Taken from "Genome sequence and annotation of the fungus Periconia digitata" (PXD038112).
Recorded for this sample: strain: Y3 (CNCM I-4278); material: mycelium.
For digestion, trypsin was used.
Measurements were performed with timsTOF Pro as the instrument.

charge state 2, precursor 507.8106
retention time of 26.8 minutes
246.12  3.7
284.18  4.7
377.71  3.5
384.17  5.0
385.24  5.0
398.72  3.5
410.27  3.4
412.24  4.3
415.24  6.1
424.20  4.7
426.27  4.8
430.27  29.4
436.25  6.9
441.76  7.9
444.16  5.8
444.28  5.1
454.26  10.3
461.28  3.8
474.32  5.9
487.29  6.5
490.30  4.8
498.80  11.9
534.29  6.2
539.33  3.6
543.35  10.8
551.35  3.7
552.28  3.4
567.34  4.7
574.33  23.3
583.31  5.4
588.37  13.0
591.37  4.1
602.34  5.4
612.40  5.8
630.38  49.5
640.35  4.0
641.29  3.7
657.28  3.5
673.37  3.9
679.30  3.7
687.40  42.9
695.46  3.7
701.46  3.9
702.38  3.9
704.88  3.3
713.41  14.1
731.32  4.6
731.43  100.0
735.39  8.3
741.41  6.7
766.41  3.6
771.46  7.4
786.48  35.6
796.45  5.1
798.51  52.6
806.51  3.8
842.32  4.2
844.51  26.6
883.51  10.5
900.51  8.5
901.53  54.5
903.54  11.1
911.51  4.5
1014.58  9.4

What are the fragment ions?
430.27 (y4); 543.35 (y5 +I); 630.38 (y6 +S); 731.43 (y7 +T); 844.51 (y8 +L); 901.53 (y9 +G); 385.24 (b4); 713.41 (y7-H2O); 454.26 (b5-H2O); 498.80 (precursor-H2O²⁺)

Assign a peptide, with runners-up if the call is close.
1) LGLTSIPVSK - secure

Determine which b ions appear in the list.
b4.